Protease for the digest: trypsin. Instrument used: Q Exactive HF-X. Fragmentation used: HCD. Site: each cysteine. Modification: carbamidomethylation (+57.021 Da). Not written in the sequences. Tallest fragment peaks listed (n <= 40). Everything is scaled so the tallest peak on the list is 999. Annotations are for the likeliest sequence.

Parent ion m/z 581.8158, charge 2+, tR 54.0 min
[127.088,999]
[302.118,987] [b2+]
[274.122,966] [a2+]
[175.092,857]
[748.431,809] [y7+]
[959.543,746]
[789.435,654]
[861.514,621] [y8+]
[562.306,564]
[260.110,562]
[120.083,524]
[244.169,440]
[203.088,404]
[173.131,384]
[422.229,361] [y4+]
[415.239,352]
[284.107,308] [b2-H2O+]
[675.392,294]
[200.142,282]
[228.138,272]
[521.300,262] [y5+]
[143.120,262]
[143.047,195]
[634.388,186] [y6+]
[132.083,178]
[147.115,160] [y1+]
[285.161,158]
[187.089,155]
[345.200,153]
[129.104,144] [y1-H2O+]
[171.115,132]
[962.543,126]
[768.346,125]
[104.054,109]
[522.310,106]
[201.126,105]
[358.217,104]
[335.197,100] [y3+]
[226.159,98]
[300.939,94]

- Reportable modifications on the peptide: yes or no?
  No modification to report.

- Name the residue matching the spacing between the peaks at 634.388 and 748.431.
  Difference 114.043, in line with asparagine (N) (residue mass 114.043).

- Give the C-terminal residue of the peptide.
  K = lysine.

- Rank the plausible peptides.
  #1 DWINLVSTSK | 99%

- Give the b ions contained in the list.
  b2.

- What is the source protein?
  GTP diphosphokinase (RAK27_05020, A0AAW9JR63, Carnobacterium maltaromaticum), residues 464 to 473.

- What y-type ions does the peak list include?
  y1, y3, y4, y5, y6, y7 and y8.

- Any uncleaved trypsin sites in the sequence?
  There are none.